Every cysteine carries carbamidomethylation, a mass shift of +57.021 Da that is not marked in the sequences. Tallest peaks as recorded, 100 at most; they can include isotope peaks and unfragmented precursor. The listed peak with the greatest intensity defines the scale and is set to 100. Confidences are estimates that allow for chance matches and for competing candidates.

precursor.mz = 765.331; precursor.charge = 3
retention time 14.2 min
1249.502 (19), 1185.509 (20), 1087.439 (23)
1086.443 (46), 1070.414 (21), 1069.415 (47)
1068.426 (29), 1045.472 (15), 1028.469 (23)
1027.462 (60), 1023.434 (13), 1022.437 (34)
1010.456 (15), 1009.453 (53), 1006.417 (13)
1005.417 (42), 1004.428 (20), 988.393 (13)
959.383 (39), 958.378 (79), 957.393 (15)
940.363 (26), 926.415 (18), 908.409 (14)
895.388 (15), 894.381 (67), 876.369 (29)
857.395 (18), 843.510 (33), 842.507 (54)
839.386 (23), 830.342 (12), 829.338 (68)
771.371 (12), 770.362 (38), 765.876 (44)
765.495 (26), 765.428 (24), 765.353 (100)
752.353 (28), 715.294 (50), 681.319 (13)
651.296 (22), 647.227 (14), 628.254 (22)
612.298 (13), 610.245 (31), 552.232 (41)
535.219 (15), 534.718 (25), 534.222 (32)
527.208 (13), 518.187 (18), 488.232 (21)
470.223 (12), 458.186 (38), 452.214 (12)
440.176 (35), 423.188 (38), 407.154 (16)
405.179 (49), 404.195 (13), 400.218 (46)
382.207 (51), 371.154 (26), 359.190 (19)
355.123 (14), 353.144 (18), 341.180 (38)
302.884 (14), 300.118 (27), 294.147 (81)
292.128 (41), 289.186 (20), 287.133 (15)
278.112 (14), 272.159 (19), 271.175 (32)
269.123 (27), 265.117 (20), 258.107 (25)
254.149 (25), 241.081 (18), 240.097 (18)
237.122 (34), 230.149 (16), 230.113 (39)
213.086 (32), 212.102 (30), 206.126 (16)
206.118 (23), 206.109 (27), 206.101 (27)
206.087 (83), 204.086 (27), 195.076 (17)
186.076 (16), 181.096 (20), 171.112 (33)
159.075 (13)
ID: LGTQPDSASSTYQENYEQ[+0.9840]M[+15.9949]K
Chance of being right: 98%
Modifications: deamidation on Q18 and oxidation on M19
Molecular formula: C95H144N24O40S
Theoretical neutral mass: 2292.9692 Da
Matched intensity: 52%
Backbone bonds with an ion: 14 of 19
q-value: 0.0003
From protein: Methylcrotonoyl-CoA carboxylase beta chain, mitochondrial (Mccc2, Q3ULD5)
Position in protein: 31-50
Species: Mus musculus
Fragment ions:
- y2, 294.147
- y3, 423.188
- y4, 552.232
- y5, 715.294
- y6, 829.338
- y7, 958.378
- y8, 1086.443
- y9, 1249.502
- b2, 171.112
- b3, 272.159
- b4, 400.218
- b6, 612.298
- b8, 770.362
- b9, 857.395
- b11, 1045.472
- y2-CH4SO, 230.149
- y3-CH4SO, 359.190
- y3-H2O, 405.179
- y4-CH4SO, 488.232
- y4-H2O, 534.222
- y5-CH4SO, 651.296
- y7-CH4SO, 894.381
- y7-H2O, 940.363
- y8-CH4SO, 1022.437
- y8-H2O, 1068.426
- y8-NH3, 1069.415
- y9-CH4SO, 1185.509
- b3-H2O, 254.149
- b4-H2O, 382.207
- b7-H2O, 681.319
- b8-H2O, 752.353
- b9-H2O, 839.386
- b10-H2O, 926.415
- b11-H2O, 1027.462
- internal GTQ-H2O, 269.123
- internal GTQ, 287.133
- internal PDS, 300.118
- internal PDSA, 371.154
- internal ENY, 407.154
- internal PDSAS, 458.186
- b8 isotope, 771.371
- y6 isotope, 830.342
- y7-CH4SO isotope, 895.388
- y7 isotope, 959.383
- y8-CH4SO isotope, 1023.434
- b11-H2O isotope, 1028.469
- y8-NH3 isotope, 1070.414
- y8 isotope, 1087.439

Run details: Sample from Mus musculus. Experimental condition: genotype: wild type; treatment: anti-MCCA antibody pull-down. Protease used: trypsin. Instrument used: Q Exactive. Fragmentation used: HCD.